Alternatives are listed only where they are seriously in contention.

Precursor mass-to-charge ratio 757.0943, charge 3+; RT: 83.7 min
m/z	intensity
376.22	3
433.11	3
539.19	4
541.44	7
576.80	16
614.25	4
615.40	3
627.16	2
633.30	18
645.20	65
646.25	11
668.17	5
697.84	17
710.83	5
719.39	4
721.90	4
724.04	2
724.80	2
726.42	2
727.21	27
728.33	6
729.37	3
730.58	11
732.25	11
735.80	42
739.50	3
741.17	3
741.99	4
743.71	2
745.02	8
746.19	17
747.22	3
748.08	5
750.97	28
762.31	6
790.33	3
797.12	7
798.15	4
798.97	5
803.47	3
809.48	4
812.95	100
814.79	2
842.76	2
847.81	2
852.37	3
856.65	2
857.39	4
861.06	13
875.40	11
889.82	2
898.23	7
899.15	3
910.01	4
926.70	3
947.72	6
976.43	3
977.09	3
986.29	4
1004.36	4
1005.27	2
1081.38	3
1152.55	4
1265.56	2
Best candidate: [TMT6plex]-EAALLPSGLALEETPDGK[TMT6plex]
Confidence: very strong
Monoisotopic mass: 2268.2619 Da
Taxon: Mus musculus
Observed mass: 2268.261 Da
Residues the ladder does not order: E1-L4, P6-L9
Fragment annotation: y1 376.22, y2 433.11, b10++ 576.80, b4 614.25, y4-H2O 627.16, b11++ 633.30, y4 645.20, y4 13C 646.25, b12++ 697.84, b5 727.21, y5 746.19, y5 13C 747.22, precursor-H2O+++ 750.97, b14++ 812.95, y6-H2O 857.39, b15++ 861.06, y6 875.40, y7-H2O 986.29, y7 1004.36, y7 13C 1005.27, b9 1081.38, b10 1152.55, b11 1265.56

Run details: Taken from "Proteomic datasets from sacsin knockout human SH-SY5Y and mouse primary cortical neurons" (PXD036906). Species of origin: Mus musculus. Digestion protease: trypsin. Method used for fragmentation: CID. MS2 resolution: low (0.5 m/z tolerance).